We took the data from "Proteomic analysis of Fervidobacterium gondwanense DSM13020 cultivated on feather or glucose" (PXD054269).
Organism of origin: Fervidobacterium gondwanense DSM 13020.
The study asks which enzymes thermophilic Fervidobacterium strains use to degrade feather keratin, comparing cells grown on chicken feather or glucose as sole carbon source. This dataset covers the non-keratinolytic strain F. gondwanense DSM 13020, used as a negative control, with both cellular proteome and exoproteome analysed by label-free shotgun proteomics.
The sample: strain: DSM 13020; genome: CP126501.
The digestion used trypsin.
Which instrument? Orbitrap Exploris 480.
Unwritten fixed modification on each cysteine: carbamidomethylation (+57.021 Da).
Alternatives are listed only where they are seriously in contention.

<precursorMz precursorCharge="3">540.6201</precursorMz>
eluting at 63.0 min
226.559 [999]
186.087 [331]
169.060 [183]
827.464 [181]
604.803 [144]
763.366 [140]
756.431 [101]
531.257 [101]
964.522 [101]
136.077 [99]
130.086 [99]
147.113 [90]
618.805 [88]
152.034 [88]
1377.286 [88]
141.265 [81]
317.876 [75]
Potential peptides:
  GQIIDEHALYYGLK	highly likely
PTMs: none; Monoisotopic mass: 1618.8355 Da; Precursor error: +1.8 ppm; Matched intensity: 44%; Bond coverage: 6 of 13; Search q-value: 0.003; From protein: Phosphoglycerate dehydrogenase (SAMN02745226_00020, A0A1M7RR89); Precursor neutral mass: 1618.838 Da
What each peak is:
130.086  y1-NH3
136.077  immonium Y
147.113  y1
169.060  b2-NH3
186.087  b2
604.803  y10++
756.431  y6
827.464  y7
964.522  y8